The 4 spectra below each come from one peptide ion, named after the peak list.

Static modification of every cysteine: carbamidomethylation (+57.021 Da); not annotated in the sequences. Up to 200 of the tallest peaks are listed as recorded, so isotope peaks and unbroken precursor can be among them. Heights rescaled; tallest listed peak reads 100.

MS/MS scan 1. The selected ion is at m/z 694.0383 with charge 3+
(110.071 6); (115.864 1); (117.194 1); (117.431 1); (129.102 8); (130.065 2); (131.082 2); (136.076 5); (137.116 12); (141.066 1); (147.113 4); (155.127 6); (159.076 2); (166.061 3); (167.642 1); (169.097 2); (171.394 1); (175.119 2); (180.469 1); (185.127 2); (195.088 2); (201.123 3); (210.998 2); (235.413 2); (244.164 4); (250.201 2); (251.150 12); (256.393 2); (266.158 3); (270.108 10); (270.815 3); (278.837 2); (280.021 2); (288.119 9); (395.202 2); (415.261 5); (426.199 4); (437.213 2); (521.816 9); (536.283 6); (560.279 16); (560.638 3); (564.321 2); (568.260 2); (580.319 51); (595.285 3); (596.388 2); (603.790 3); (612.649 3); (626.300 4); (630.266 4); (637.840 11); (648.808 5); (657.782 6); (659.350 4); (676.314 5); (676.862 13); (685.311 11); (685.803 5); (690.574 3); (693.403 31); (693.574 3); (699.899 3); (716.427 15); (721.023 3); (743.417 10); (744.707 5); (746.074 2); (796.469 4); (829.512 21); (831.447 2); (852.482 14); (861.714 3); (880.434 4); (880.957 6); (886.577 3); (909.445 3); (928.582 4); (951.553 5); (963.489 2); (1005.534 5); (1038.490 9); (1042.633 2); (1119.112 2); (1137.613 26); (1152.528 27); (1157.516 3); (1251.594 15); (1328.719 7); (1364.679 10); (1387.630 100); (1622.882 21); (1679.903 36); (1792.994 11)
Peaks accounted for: 155.13 is y(1) +K[Label:13C(6)15N(2)], 580.32 is y(5), 716.43 is y(6) +K[Label:13C(6)15N(2)], 829.51 is y(7) +L, 415.26 is y(7) 2+, 928.58 is y(8) +V, 1042.63 is y(9) +N, 521.82 is y(9) 2+, 699.90 is y(12) 2+ +LNE, 743.42 is y(13) 2+ +S, 1622.88 is y(14) +H, 1679.90 is y(15) +G, 1792.99 is y(16) +L, 159.08 is b(2) +AS, 288.12 is b(3) +E, 595.29 is b(6) +LGH, 909.45 is b(9) +SLN, 1038.49 is b(10) +E, 1152.53 is b(11) +N, 1251.59 is b(12) +V, 626.30 is b(12) 2+, 1364.68 is b(13) +L, 963.49 is b(18) 2+, 137.12 is y(1)-H2O, 266.16 is y(2)-H2O, 395.20 is y(3)-NH3, 831.45 is y(15)-H2O 2+, 141.07 is b(2)-H2O, 270.11 is b(3)-H2O, 568.26 is b(11)-NH3 2+, 131.08 is a(2), 169.10 is int. PA, 195.09 is int. GH, 201.12 is int. SL, 250.20 is int. LK[Label:13C(6)15N(2)], 426.20 is int. PAQE, 437.21 is int. ELGH, 110.07 is imm. H
Peptide: ASELGHSLNENVLK[Label:13C(6)15N(2)]PAQEK[Label:13C(6)15N(2)] (prob. 99%)

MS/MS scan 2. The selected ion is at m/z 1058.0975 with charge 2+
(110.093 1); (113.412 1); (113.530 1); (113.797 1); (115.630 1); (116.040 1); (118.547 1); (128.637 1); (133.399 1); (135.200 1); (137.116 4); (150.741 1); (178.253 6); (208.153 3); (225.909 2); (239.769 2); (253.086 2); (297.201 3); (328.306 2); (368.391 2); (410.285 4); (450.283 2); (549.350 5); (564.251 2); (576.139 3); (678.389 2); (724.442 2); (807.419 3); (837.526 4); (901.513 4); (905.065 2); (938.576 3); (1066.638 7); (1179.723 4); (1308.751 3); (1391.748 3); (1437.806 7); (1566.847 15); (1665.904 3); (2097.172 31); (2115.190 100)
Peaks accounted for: 297.20 is y(3) +AAK[Label:13C(6)15N(2)], 410.29 is y(4) +L, 724.44 is y(7) +SQV, 837.53 is y(8) +L, 938.58 is y(9) +T, 1066.64 is y(10) +Q, 1179.72 is y(11) +I, 1308.75 is y(12) +E, 1437.81 is y(13) +E, 1566.85 is y(14) +E, 1665.90 is y(15) +V, 901.51 is y(16) 2+ +K[Label:13C(6)15N(2)], 450.28 is b(4), 549.35 is b(5) +V, 678.39 is b(6) +E, 807.42 is b(7) +E, 1391.75 is b(12), 137.12 is y(1)-H2O, 208.15 is y(2)-H2O, 2115.19 is precursor
Peptide: ELAK[Label:13C(6)15N(2)]VEEEIQTLSQVLAAK[Label:13C(6)15N(2)] (prob. 99%)

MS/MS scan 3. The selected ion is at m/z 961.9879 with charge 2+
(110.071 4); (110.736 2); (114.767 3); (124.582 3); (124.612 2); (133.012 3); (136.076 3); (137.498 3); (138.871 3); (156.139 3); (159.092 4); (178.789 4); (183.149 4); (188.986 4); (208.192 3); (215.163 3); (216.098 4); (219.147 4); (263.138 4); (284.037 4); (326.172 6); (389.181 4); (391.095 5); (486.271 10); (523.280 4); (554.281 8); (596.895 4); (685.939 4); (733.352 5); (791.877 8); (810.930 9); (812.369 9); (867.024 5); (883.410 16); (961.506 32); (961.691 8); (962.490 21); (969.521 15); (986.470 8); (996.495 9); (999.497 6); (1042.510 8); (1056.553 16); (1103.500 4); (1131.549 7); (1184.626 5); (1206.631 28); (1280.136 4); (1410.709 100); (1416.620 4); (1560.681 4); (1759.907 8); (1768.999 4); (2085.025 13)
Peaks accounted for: 486.27 is y(4), 969.52 is y(8), 1056.55 is y(9) +S, 1410.71 is y(12) +PEQ, 810.93 is y(14) 2+ +PL, 216.10 is b(2) +SQ
Peptide: SQSPLPEQSPCLLPGFR[Label:13C(6)15N(4)] (prob. 90%)

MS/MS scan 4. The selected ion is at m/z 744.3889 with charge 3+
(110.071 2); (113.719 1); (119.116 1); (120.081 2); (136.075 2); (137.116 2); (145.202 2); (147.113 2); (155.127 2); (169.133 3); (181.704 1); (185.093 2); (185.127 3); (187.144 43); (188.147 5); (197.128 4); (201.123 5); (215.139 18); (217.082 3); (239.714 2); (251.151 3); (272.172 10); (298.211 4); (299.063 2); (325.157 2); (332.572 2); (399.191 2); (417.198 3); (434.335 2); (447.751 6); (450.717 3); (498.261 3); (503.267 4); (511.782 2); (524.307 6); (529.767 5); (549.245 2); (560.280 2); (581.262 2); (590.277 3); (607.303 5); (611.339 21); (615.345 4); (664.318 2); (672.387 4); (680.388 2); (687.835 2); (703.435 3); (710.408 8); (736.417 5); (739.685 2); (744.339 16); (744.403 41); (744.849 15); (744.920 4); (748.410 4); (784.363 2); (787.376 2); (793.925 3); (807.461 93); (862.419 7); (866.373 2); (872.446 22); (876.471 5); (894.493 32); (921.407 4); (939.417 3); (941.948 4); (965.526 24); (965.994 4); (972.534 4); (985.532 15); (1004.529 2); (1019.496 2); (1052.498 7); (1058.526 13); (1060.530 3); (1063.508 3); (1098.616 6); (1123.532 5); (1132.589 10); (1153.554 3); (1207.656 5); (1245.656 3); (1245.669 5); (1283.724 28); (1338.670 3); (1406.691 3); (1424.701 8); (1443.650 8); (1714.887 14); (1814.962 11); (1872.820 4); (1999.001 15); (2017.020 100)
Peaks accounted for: 185.13 is y(1) +R[Label:13C(6)15N(4)], 298.21 is y(2) +L, 524.31 is y(4) +PE, 611.34 is y(5) +S, 710.41 is y(6) +V, 807.46 is y(7) +P, 894.49 is y(8) +S, 447.75 is y(8) 2+, 965.53 is y(9) +A, 1207.66 is y(11) +EL, 672.39 is y(12) 2+ +K[Label:13C(6)15N(2)], 736.42 is y(13) 2+ +Q, 793.93 is y(14) 2+ +D, 1814.96 is y(16) +VE, 2017.02 is y(18) +SD, 215.14 is b(2) +TL, 417.20 is b(4) +SD, 1153.55 is b(10), 1424.70 is b(13) +LAS, 1999.00 is y(18)-H2O, 197.13 is b(2)-H2O, 399.19 is b(4)-H2O, 498.26 is b(5)-H2O, 1406.69 is b(13)-H2O, 187.14 is a(2), 185.09 is int. SP, 201.12 is int. LS, 188.15 is a(2) M+1
Peptide: TLSDVEDQK[Label:13C(6)15N(2)]ELASPVSPELR[Label:13C(6)15N(4)] (prob. 99%)

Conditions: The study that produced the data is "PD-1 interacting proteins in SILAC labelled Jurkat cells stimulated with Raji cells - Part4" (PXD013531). Sampled organism(s): Homo sapiens. The proteins underwent trypsin digestion. Instrument of acquisition: Orbitrap Fusion Lumos. Fragments with a clear isotope pattern were recalculated as singly charged ions.